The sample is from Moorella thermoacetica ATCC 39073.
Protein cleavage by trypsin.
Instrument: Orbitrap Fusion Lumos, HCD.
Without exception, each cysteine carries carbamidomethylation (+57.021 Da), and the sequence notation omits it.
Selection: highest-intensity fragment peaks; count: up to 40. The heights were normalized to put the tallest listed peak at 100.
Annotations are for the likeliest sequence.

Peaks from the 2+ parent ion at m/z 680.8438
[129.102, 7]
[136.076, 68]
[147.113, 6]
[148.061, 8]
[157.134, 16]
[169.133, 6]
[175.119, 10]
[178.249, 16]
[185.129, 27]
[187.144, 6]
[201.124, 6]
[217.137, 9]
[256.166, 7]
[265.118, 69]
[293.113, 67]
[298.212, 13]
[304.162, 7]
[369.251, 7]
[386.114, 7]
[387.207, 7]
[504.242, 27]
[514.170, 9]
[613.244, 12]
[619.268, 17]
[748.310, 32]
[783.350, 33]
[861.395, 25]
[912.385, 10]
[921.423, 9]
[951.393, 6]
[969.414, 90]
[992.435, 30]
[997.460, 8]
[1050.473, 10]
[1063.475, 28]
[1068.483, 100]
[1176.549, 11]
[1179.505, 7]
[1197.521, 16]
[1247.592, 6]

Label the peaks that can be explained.
157.13  a2
175.12  y1
185.13  b2
256.17  internal-ALA
298.21  b3
304.16  y2
369.25  b4
387.21  internal-ALAM
504.24  y4
619.27  y5
748.31  y6
861.40  y7
992.44  y8
1063.48  y9
1176.55  y10
1247.59  y11

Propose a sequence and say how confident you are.
IALAMIEDAEER (secure, 99%)

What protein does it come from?
Cysteine synthase (Moth_1971, Q2RH20), residues 47 to 58; it is shared, with other genes numbering 2.

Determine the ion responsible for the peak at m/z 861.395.
At m/z 861.395 the ion is y7, which denotes the last 7 residues (IEDAEER), charge 1+.

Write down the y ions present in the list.
y1, y2, y4, y5, y6, y7, y8, y9, y10 and y11.

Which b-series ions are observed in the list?
b2, b3 and b4.